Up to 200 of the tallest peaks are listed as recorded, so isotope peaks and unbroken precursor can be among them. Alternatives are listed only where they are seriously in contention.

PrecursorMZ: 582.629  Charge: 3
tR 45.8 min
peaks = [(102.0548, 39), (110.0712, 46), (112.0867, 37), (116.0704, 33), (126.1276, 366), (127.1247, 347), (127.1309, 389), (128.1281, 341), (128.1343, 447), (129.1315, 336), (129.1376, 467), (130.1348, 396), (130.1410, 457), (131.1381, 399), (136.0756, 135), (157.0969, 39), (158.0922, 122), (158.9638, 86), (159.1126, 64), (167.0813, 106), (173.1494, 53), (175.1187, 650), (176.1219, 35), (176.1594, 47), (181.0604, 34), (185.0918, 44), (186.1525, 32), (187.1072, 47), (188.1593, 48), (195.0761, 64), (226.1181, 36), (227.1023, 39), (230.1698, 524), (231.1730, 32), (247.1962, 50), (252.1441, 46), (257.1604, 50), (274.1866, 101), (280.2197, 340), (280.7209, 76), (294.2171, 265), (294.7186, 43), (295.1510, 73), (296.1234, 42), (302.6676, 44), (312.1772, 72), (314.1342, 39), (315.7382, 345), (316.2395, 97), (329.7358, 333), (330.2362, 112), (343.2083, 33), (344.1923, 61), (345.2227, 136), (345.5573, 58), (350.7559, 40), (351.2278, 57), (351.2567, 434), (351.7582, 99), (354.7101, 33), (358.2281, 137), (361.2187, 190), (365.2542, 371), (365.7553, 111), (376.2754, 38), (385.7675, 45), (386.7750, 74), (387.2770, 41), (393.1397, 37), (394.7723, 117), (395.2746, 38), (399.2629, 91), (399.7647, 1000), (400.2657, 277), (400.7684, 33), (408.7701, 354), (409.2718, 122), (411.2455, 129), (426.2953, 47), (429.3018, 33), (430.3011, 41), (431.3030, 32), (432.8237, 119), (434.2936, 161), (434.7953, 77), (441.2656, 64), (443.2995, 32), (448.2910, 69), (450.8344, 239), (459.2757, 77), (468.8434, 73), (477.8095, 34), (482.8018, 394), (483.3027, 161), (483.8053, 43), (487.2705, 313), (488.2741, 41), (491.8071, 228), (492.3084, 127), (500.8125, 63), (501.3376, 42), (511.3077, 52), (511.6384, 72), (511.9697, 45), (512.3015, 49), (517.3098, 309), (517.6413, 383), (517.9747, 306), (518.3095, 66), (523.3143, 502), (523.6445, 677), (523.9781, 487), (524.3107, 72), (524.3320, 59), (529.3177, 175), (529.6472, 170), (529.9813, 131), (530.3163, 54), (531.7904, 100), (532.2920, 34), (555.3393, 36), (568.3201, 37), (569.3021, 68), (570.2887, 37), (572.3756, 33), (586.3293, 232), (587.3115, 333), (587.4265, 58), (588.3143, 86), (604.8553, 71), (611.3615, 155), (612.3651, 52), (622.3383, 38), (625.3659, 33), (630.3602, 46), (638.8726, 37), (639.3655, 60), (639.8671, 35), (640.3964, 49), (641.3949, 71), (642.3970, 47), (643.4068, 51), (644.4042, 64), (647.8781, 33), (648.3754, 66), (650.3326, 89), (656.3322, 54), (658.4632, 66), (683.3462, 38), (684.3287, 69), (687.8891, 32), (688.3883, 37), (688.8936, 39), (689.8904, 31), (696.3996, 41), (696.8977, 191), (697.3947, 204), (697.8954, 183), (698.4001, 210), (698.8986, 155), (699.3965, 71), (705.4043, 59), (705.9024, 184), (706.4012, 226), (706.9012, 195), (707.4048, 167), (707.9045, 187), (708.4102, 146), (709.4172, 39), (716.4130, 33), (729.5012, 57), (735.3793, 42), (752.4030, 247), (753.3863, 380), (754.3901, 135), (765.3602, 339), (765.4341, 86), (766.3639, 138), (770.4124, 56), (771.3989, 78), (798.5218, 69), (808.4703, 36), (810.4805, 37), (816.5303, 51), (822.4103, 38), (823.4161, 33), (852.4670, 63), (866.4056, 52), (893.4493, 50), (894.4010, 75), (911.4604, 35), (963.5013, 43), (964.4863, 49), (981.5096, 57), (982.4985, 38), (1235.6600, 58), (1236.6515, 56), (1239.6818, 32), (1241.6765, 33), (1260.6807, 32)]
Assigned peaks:
102.05	E immonium
110.07	H immonium
112.09	R-NH3 immonium
126.13	reporter ion
127.12	reporter ion
127.13	reporter ion
128.13	reporter ion
128.13	reporter ion
129.13	reporter ion
129.14	reporter ion
130.13	reporter ion
130.14	reporter ion
131.14	reporter ion
136.08	Y immonium
158.09	y1-NH3
175.12	y1
176.12	y1 M+1
230.17	intact tag
231.17	intact tag M+1
295.15	y2-NH3
312.18	y2
354.71	y6 2+
358.23	b1
411.25	y3
459.28	a2
487.27	b2
488.27	b2 M+1
524.33	y4
611.36	y5
612.37	y5 M+1
622.34	a3
650.33	b3
765.36	b4
765.43	y7
766.36	b4 M+1
852.47	y8
866.41	a5
894.40	b5
963.50	y9-H2O
964.49	y9-NH3
981.51	y9
Suggested sequence: (tmt)-QEYDESGPSIVHR
Conf.: high
Modifications: a TMT 6/10/11-plex tag on the N-terminus
Monoisotopic mass: 1744.8583 Da
Matched intensity: 30%
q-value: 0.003
Precursor neutral mass: 1744.865 Da

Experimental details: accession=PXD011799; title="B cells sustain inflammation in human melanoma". The sample comes from Homo sapiens. Conditions of this sample: material: EBV-immortalized B cells (peripheral blood and tumor-associated); extract: TiO2 phosphopeptide enrichment; fraction: 9. enzyme=trypsin. Precursors were fragmented using HCD; instrument: Orbitrap Fusion Lumos.